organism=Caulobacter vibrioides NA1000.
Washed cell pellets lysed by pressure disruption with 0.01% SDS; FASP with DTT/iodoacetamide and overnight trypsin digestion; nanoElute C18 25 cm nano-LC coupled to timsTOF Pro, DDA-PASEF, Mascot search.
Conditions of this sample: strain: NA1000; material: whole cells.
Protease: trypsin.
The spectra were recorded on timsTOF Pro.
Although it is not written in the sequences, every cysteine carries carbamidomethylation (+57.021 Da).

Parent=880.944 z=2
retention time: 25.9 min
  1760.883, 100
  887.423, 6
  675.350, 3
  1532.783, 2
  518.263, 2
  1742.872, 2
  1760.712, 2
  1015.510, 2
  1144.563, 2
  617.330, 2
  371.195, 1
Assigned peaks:
y6	675.350
y8 +PD	887.423
y9 +K	1015.510
y10 +E	1144.563
y14	1532.783
b4	371.195
b5 +F	518.263
b6 +V	617.330
prec	1760.883
Interpretation: EVAAFVEKPDQATAER
ID confidence: 0.90
Molecular formula: C76H121N21O27 | Matched intensity: 96% | Backbone bonds with an ion: 7 of 15 | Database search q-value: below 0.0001 | Protein: mannose-1-phosphate guanylyltransferase (CCNA_03733, A0A0H3CDV9) | Residues: 170-185 | Species: Caulobacter vibrioides | Neutral mass: 1759.873 Da